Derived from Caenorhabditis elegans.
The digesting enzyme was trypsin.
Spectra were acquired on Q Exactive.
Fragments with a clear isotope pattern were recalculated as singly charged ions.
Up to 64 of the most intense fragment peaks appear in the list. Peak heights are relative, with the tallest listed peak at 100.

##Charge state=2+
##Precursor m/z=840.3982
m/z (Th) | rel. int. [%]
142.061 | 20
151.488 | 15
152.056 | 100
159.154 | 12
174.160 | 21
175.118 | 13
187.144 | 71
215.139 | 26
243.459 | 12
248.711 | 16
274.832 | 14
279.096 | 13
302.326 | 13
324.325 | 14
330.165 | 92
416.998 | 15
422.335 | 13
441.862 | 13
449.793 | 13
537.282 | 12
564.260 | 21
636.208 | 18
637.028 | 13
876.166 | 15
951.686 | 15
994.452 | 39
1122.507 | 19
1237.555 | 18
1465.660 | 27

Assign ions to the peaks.
175.118 y_1 +R
537.282 y_4 +FSQ
994.452 y_8
1122.507 y_9 +Q
1237.555 y_10 +D
1465.660 y_12 +DI
215.139 b_2 +TL
330.165 b_3 +D
187.144 a_2

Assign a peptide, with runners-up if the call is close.
TLDIDQAEEQFSQR (99%)

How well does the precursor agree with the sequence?
A theoretical m/z of 840.3972 puts the error at +1.2 ppm.

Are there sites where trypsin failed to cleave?
None.

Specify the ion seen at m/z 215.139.
The ion observed at m/z 215.139 is b_2. It represents the first 2 residues (TL), charge 1+.